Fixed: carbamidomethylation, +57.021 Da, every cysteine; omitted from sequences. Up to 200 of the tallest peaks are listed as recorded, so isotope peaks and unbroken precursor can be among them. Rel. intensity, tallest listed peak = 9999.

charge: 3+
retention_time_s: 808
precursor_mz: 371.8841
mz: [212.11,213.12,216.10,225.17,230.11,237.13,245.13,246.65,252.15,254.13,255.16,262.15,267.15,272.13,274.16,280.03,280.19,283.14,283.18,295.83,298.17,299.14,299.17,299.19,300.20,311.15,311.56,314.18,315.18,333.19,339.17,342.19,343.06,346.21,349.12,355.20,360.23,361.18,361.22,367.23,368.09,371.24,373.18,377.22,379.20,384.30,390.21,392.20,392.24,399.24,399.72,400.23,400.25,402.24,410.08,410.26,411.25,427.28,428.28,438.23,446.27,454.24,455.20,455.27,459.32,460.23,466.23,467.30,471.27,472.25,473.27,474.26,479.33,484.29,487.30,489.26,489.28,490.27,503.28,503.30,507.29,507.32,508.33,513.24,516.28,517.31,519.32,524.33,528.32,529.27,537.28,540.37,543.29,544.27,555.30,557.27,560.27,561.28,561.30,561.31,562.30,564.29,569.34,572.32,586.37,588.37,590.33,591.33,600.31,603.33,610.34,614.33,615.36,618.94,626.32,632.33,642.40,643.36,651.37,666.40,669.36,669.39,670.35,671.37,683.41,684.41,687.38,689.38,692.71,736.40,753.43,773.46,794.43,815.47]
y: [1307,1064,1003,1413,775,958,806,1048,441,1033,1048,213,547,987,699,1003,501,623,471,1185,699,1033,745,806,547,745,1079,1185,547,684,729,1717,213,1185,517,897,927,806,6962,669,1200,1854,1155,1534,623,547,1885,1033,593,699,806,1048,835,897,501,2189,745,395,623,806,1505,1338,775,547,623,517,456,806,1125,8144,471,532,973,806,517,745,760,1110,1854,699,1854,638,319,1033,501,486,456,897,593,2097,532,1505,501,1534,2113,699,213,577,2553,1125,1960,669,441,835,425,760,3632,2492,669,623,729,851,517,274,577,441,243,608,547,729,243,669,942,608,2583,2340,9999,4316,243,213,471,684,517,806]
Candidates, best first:
* QAVKPTQVSR: 99%
Chemical formula: C47H84N16O15 | Error: +0.2 ppm | Explained intensity: 28% | Backbone bonds with an ion: 6 of 9 | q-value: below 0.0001
Explained peaks:
- 262.15: y2
- 361.22: y3
- 489.28: y4
- 590.33: y5
- 687.38: y6
- 815.47: y7
- 299.17: b3
- 753.43: b7
- 245.13: y2-17
- 471.27: y4-18
- 472.25: y4-17
- 572.32: y5-18
- 669.36: y6-18
- 670.35: y6-17
- 399.24: y7-18^2
- 484.29: y9-18^2
- 507.29: b5-17
- 736.40: b7-17
- 591.33: y5 M+1

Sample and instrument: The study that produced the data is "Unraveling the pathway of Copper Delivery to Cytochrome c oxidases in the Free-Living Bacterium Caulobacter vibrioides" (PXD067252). The sample was sourced from Caulobacter vibrioides NA1000. Conditions of this sample: strain: NA1000; material: whole cells. The peptides come from proteins digested with trypsin. The mass spectrometer used for acquisition was timsTOF Pro.